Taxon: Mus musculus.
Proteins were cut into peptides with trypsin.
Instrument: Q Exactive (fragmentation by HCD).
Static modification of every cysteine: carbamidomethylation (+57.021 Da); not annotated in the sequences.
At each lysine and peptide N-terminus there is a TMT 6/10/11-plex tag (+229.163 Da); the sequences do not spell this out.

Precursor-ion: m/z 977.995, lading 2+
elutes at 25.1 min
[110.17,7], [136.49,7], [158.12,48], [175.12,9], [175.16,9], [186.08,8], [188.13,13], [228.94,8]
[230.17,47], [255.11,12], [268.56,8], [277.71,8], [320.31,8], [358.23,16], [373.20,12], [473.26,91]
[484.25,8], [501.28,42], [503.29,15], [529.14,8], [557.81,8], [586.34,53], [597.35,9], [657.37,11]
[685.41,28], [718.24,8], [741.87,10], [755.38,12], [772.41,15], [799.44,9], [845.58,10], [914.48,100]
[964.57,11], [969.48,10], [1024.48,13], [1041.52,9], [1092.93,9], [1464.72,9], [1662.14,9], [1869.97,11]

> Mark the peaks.
175.12 = y1 +R, 501.28 = y5, 657.37 = y6 +R, 772.41 = y7 +D, 741.87 = y14(2+), 358.23 = b1 +Q, 473.26 = b2 +D, 586.34 = b3 +L, 685.41 = b4 +V, 914.48 = b6 +ND, 484.25 = y5-NH3, 755.38 = y7-NH3, 1024.48 = y10-NH3, 1464.72 = y14-H2O, 969.48 = p-NH3(2+), 230.17 = cleaved tag

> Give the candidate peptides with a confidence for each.
QDLVNDGPDDRPAGTR (confident, 99%)